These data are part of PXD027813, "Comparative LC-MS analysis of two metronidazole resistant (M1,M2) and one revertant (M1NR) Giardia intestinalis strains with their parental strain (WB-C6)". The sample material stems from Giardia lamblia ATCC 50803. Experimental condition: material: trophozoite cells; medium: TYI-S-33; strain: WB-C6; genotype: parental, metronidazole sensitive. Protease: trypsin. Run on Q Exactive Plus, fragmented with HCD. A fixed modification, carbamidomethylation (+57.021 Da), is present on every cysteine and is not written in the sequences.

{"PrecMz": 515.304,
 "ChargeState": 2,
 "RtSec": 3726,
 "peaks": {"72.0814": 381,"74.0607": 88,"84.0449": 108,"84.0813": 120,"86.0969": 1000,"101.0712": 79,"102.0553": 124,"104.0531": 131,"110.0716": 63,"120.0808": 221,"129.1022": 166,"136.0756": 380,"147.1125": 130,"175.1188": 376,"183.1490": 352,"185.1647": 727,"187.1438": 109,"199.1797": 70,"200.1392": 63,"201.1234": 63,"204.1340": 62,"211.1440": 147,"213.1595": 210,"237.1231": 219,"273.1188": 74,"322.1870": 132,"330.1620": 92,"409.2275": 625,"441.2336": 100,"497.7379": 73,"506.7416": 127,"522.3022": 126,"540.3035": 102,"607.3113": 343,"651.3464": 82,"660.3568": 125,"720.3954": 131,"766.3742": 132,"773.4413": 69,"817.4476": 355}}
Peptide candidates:
1. VIPITEVMK, 0.99
Modifications: none | Elemental formula: C47H84N10O13S | Backbone bonds with an ion: 4 of 8 | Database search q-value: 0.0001 | Protein: proline--tRNA ligase (GL50803_0015983, A8BR89) | Location: 416-424 | Species: Giardia intestinalis | Order taken from the database: V1-I2, T5-M8
Identified fragments:
| m/z | ion |
|---|---|
| 72.0814 | Imm-V |
| 74.0607 | Imm-T |
| 84.0449 | Imm-E-H2O |
| 84.0813 | Imm-K-NH3 |
| 86.0969 | Imm-L/I |
| 102.0553 | Imm-E |
| 104.0531 | Imm-M |
| 129.1022 | y1-H2O |
| 147.1125 | y1 |
| 183.1490 | IP-CO internal |
| 185.1647 | a2 |
| 211.1440 | IP internal |
| 213.1595 | b2 |
| 409.2275 | y7^2 |
| 441.2336 | PITE internal |
| 540.3035 | PITEV internal |
| 607.3113 | y5 |
| 720.3954 | y6 |
| 817.4476 | y7 |